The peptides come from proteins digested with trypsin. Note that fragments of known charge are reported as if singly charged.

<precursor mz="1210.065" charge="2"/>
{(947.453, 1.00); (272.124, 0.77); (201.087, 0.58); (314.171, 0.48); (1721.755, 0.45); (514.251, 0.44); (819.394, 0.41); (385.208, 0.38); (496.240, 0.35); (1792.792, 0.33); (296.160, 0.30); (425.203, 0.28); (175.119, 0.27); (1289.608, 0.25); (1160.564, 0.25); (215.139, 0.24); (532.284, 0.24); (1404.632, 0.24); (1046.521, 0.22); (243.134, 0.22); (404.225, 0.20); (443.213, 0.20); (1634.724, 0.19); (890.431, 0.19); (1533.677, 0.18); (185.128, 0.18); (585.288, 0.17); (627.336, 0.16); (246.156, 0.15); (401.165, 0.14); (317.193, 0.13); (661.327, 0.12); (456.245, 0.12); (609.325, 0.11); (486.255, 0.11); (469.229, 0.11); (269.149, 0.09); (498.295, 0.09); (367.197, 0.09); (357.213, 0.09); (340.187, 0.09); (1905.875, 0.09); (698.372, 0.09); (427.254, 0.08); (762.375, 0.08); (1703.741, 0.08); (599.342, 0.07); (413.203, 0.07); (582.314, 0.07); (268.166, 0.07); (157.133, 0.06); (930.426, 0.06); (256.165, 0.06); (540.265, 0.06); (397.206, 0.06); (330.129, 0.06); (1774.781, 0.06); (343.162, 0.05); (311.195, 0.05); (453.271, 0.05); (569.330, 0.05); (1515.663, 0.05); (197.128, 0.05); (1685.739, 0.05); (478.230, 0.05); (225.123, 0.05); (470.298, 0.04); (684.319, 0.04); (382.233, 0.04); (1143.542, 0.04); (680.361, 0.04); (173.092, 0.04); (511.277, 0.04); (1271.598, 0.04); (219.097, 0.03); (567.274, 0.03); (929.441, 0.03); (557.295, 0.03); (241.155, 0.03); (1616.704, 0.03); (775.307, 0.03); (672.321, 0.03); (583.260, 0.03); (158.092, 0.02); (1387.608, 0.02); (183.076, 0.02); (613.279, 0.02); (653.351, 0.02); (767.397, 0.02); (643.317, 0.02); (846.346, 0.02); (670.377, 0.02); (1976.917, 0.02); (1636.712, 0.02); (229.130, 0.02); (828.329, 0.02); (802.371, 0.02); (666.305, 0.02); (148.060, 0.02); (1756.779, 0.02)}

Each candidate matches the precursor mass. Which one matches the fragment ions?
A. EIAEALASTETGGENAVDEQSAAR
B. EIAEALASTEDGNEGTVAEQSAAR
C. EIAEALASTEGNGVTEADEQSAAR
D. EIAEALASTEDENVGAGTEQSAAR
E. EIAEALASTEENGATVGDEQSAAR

EIAEALASTEDENVGAGTEQSAAR, candidate D.

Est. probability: 0.99
Assignments:
175.12: y1
246.16: y2
317.19: y3
404.23: y4
532.28: y5
661.33: y6
762.38: y7
819.39: y8
890.43: y9
947.45: y10
1046.52: y11
1160.56: y12
1289.61: y13
1404.63: y14
1533.68: y15
1634.72: y16
1721.76: y17
1792.79: y18
1905.88: y19
1976.92: y20
243.13: b2
314.17: b3
443.21: b4
514.25: b5
627.34: b6
698.37: b7
158.09: y1-NH3
229.13: y2-NH3
643.32: y6-H2O
802.37: y8-NH3
929.44: y10-H2O
930.43: y10-NH3
1143.54: y12-NH3
1271.60: y13-H2O
1387.61: y14-NH3
1515.66: y15-H2O
1616.70: y16-H2O
1703.74: y17-H2O
1774.78: y18-H2O
225.12: b2-H2O
296.16: b3-H2O
425.20: b4-H2O
496.24: b5-H2O
609.33: b6-H2O
680.36: b7-H2O
767.40: b8-H2O
215.14: a2
486.26: a5
599.34: a6
670.38: a7
157.13: internal-IA-CO
173.09: internal-AE-CO
183.08: internal-AE-H2O
185.13: internal-IA
201.09: internal-AE
256.17: internal-ALA
272.12: internal-AEA
343.16: internal-ENV
385.21: internal-IAEA